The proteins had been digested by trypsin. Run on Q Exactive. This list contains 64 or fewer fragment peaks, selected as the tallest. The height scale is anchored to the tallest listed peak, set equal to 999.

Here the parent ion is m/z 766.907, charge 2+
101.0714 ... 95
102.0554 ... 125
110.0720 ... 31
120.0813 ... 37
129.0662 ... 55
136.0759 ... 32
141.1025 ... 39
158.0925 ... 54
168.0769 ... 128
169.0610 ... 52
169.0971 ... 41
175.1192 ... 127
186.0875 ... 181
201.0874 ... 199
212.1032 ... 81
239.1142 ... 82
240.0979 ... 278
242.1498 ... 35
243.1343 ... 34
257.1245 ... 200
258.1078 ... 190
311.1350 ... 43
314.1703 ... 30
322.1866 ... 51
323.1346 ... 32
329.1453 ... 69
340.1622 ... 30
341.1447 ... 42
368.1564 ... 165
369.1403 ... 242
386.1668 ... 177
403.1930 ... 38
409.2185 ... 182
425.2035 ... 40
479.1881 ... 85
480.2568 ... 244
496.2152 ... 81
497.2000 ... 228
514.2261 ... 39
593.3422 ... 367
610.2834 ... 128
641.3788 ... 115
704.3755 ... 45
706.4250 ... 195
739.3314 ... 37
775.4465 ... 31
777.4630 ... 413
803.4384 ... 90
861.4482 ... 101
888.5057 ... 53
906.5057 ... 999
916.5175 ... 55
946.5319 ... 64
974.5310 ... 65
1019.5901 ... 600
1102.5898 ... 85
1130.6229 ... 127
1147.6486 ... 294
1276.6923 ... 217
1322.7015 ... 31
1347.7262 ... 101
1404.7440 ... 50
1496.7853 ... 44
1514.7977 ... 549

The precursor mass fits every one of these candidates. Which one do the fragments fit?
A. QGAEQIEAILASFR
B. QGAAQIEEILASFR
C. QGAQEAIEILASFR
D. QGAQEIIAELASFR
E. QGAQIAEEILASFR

A, sequence QGAEQIEAILASFR.

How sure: 99%
Matched peaks: 101.0714: a_1, 102.0554: E immonium, 120.0813: F immonium, 129.0662: internal GA, 158.0925: a_2, 168.0769: b_2-H2O, 169.0610: b_2-NH3, 175.1192: y_1, 186.0875: b_2, 201.0874: internal AE, 239.1142: b_3-H2O, 240.0979: b_3-NH3, 242.1498: internal QI, 243.1343: internal IE, 257.1245: b_3, 258.1078: internal EQ, 311.1350: internal AEQ-H2O, 314.1703: internal IEA, 322.1866: y_2, 329.1453: internal AEQ, 368.1564: b_4-H2O, 369.1403: b_4-NH3, 386.1668: b_4, 409.2185: y_3, 480.2568: y_4, 496.2152: b_5-H2O, 497.2000: b_5-NH3, 514.2261: b_5, 593.3422: y_5, 610.2834: b_6-NH3, 706.4250: y_6, 739.3314: b_7-NH3, 777.4630: y_7, 906.5057: y_8, 1019.5901: y_9, 1130.6229: y_10-NH3, 1147.6486: y_10, 1276.6923: y_11, 1347.7262: y_12, 1404.7440: y_13